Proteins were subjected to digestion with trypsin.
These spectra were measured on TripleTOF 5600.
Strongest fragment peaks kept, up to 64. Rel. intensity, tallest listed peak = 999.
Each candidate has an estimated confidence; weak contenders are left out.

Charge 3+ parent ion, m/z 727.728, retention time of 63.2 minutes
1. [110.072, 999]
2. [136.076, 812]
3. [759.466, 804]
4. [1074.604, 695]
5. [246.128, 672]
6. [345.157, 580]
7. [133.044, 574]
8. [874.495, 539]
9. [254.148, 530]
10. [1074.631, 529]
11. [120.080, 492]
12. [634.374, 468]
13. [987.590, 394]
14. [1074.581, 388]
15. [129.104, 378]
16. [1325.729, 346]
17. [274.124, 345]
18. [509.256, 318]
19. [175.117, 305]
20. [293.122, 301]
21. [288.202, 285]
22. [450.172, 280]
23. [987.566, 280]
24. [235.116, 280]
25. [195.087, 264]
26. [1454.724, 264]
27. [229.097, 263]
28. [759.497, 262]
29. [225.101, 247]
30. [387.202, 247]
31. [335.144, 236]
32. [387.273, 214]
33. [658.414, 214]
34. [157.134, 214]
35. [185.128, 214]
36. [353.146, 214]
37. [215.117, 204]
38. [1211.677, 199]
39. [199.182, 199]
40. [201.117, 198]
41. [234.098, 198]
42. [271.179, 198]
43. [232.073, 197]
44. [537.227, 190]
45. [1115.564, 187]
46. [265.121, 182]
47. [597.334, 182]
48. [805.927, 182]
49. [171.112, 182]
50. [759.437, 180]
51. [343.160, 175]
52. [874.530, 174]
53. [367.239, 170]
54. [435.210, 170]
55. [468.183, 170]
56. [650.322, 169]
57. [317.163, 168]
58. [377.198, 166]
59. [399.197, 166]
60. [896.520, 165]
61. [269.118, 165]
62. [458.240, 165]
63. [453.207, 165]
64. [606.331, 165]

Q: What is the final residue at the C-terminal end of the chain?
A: Arginine, R.

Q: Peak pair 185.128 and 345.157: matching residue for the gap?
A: Measured gap 160.029 versus residue mass 160.031: a match to cysteine (C) with carbamidomethylation.

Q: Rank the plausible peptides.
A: LAC(cam)LIGVEGGHSLDTSLAVLR, 99%

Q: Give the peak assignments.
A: y1 = 175.117, y2 = 288.202, y3 = 387.273, y6 = 658.414, y7 = 759.466, y8 = 874.495, y9 = 987.590, y10 = 1074.604, y11 = 1211.677, y11++ = 606.331, y13 = 1325.729, y14 = 1454.724, y16++ = 805.927, b2 = 185.128, b3 = 345.157, b4 = 458.240, y2-NH3 = 271.179, y11-H2O++ = 597.334, a2 = 157.134, a3 = 317.163, int(GVEG) = 343.160, int(C(cam)LI) = 387.202, int(HSLD) = 453.207, immonium H = 110.072

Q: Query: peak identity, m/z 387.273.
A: m/z 387.273, ion y3, the last 3 residues (VLR), charge 1+.